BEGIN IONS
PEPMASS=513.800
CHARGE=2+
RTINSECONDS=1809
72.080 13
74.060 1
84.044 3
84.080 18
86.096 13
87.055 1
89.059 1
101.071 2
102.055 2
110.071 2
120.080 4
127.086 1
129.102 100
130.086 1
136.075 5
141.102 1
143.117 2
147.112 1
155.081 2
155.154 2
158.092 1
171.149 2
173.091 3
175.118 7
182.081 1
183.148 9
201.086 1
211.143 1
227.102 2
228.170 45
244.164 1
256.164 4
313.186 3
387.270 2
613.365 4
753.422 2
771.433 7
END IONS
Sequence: [Carbamidomethyl]-VVGTPEVLR (weak)
Neutral mass: 1025.585 Da
Ion assignments: 129.102 (a1), 228.170 (a2), 86.096 (Imm-L/I), 72.080 (Imm-V), 771.433 (y7), 175.118 (y1), 256.164 (b2), 613.365 (y5), 313.186 (b3), 84.044 (Imm-E-H2O), 102.055 (Imm-E), 227.102 (internal PE), 753.422 (y7-H2O), 387.270 (y3), 74.060 (Imm-T), 158.092 (y1-NH3)

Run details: Enzyme: trypsin. Fragmentation = HCD.